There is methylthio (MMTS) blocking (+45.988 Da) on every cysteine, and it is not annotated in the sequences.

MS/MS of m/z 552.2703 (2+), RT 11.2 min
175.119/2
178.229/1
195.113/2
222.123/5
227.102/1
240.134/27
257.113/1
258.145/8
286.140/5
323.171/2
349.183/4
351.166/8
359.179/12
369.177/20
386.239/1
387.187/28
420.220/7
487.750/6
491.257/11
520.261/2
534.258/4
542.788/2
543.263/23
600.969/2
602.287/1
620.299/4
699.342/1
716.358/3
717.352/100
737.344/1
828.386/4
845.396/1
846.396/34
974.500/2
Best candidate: EKEPEAASSR, 99%
Modified residues: none | Molecular formula: C44H74N14O19 | Monoisotopic mass: 1102.5255 Da | Precursor mass error: +0.5 ppm | Intensity explained: 87% | Bonds covered: 8 of 9 | Source protein: Ubiquitin carboxyl-terminal hydrolase 39 (Usp39, Q3TIX9) | Neutral mass: 1102.526 Da | Stretches of unproven order: none
Assigned peaks: 175.119 y1 | 349.183 y3 | 420.220 y4 | 491.257 y5 | 620.299 y6 | 717.352 y7 | 359.179 y7^2 | 846.396 y8 | 487.750 y9^2 | 258.145 b2 | 387.187 b3 | 602.287 y6-H2O | 699.342 y7-H2O | 828.386 y8-H2O | 240.134 b2-H2O | 369.177 b3-H2O | 737.344 b7-H2O | 543.263 prec-H2O^2 | 227.102 internal-EP

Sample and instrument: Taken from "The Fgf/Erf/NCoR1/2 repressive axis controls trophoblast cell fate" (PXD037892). This one is from Mus musculus. The study asks how Fgf/Erk signalling inhibition in mouse trophoblast stem cells turns the repressor Erf into a partner of the NCoR1/2 co-repressor complex to drive differentiation. Flag-tagged Erf or Tbl1x was pulled down from nuclear extracts of PD0325901-treated cells and interactors were identified by mass spectrometry. These two runs are Tbl1x-3xFlag pull-downs after PD treatment. Anti-FLAG M2 co-immunoprecipitation from nuclear extracts of Tbl1x-3xFlag trophoblast stem cells; on-bead trypsin/LysC digestion; nano RSLC coupled to Orbitrap Fusion Lumos or Q Exactive HF. Digest: trypsin. For these spectra the fragmentation method was HCD.